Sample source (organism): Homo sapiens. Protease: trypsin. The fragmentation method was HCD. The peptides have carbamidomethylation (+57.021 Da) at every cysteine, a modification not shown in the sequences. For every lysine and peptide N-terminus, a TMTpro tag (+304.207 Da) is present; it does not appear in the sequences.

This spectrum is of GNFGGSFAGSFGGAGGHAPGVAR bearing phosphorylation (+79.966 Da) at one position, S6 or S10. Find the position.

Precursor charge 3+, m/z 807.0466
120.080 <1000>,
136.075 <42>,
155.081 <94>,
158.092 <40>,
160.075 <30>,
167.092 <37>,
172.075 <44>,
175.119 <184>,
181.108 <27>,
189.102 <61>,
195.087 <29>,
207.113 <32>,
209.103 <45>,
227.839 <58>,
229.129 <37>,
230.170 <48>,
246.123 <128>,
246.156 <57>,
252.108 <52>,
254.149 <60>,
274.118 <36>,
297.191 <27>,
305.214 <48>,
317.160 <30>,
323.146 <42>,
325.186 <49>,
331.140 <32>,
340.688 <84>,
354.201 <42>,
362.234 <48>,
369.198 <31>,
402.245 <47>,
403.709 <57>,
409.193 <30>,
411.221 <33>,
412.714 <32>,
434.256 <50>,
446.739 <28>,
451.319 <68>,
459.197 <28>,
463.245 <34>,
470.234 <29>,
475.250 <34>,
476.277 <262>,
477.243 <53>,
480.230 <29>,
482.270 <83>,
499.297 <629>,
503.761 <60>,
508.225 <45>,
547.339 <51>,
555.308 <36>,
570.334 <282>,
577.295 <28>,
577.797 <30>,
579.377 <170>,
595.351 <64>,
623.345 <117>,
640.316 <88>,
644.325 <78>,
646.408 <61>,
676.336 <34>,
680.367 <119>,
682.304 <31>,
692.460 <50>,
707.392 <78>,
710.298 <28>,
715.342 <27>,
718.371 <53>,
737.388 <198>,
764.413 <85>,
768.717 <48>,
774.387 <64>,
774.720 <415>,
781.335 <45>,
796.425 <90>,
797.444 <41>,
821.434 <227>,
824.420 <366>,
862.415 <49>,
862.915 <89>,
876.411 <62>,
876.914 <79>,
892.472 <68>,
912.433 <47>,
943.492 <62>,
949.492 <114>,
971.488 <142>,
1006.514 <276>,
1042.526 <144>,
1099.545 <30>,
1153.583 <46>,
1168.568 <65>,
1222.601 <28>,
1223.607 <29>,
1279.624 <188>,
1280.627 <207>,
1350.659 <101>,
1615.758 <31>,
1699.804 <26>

The modified residue is S10: GNFGGSFAGS[Phospho]FGGAGGHAPGVAR. It is S10, and not S6, that fits b6 at 824.420, b7 at 971.488 and b8 at 1042.526.

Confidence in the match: 99%
Peak annotations: y1 175.12; y2 246.16; y4 402.25; y5 499.30; y6 570.33; y7 707.39; y7^2 354.20; y8 764.41; y9 821.43; y9^2 411.22; y10 892.47; y10^2 446.74; y11 949.49; y11^2 475.25; y12 1006.51; y12^2 503.76; y13 1153.58; y13^2 577.30; b1 362.23; b2 476.28; b3 623.35; b4 680.37; b5 737.39; b6 824.42; b7 971.49; b8 1042.53; b9 1099.55; y1-NH3 158.09; y2-NH3 229.13; y5-NH3 482.27; y14-H3PO4 1222.60; y15-H3PO4 1279.62; y15-H3PO4^2 640.32; y16-H3PO4 1350.66; b10-H3PO4 1168.57; b17-H3PO4^2 876.41; a3 595.35; a6 796.43; a7 943.49; prec-H3PO4^3 774.39; PG internal 155.08; GH-CO internal 167.09; HA-CO internal 181.11; GH internal 195.09; HA internal 209.10; GGH internal 252.11; PGV internal 254.15; AGGH internal 323.15; APGV internal 325.19; F immonium 120.08; tag ion 305.21; y13^2 isotope 577.80; b17-H3PO4^2 isotope 876.91; y14-H3PO4 isotope 1223.61; y15-H3PO4 isotope 1280.63